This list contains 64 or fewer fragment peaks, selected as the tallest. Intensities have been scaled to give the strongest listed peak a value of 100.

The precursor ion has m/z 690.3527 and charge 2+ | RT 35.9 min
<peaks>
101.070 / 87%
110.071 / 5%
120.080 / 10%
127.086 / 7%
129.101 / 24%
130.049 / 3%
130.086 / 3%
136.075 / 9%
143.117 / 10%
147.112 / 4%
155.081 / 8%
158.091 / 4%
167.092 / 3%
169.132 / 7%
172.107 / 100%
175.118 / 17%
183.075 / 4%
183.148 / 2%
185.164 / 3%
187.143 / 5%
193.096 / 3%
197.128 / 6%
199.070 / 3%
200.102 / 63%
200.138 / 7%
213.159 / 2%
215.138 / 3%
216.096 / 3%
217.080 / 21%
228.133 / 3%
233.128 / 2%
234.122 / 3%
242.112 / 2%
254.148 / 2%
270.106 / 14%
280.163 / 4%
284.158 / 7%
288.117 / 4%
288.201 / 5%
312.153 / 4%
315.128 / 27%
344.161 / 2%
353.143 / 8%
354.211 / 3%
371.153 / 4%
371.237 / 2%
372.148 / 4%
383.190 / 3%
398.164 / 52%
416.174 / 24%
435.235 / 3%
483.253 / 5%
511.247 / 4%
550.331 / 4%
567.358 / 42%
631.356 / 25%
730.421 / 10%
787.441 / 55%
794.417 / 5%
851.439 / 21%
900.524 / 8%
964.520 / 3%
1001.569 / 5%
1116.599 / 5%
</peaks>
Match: [Carbamidomethyl]-AADTIGYPVM[Oxidation]IR, 0.70
Measured neutral mass: 1378.691 Da
Fragment annotation:
<peaks>
101.070 / 87% "a(1)"
110.071 / 5% "?"
120.080 / 10% "?"
127.086 / 7% "?"
129.101 / 24% "?"
130.049 / 3% "?"
130.086 / 3% "?"
136.075 / 9% "immonium Y"
143.117 / 10% "?"
147.112 / 4% "?"
155.081 / 8% "?"
158.091 / 4% "y(1)-NH3"
167.092 / 3% "?"
169.132 / 7% "internal-PV-CO"
172.107 / 100% "a(2)"
175.118 / 17% "y(1)"
183.075 / 4% "?"
183.148 / 2% "?"
185.164 / 3% "?"
187.143 / 5% "internal-TI-CO"
193.096 / 3% "?"
197.128 / 6% "internal-PV"
199.070 / 3% "internal-DT-H2O"
200.102 / 63% "b(2)"
200.138 / 7% "?"
213.159 / 2% "?"
215.138 / 3% "internal-TI"
216.096 / 3% "?"
217.080 / 21% "internal-DT"
228.133 / 3% "?"
233.128 / 2% "?"
234.122 / 3% "?"
242.112 / 2% "?"
254.148 / 2% "?"
270.106 / 14% "internal-ADT-H2O"
280.163 / 4% "?"
284.158 / 7% "?"
288.117 / 4% "internal-ADT"
288.201 / 5% "y(2)"
312.153 / 4% "?"
315.128 / 27% "b(3)"
344.161 / 2% "internal-PVM[Oxidation]"
353.143 / 8% "?"
354.211 / 3% "?"
371.153 / 4% "?"
371.237 / 2% "y(3)-CH4SO"
372.148 / 4% "?"
383.190 / 3% "?"
398.164 / 52% "b(4)-H2O"
416.174 / 24% "b(4)"
435.235 / 3% "y(3)"
483.253 / 5% "?"
511.247 / 4% "b(5)-H2O"
550.331 / 4% "?"
567.358 / 42% "y(5)-CH4SO"
631.356 / 25% "y(5)"
730.421 / 10% "y(6)-CH4SO"
787.441 / 55% "y(7)-CH4SO"
794.417 / 5% "y(6)"
851.439 / 21% "y(7)"
900.524 / 8% "y(8)-CH4SO"
964.520 / 3% "y(8)"
1001.569 / 5% "y(9)-CH4SO"
1116.599 / 5% "y(10)-CH4SO"
</peaks>

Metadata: Digest: trypsin. The method of fragmentation was HCD.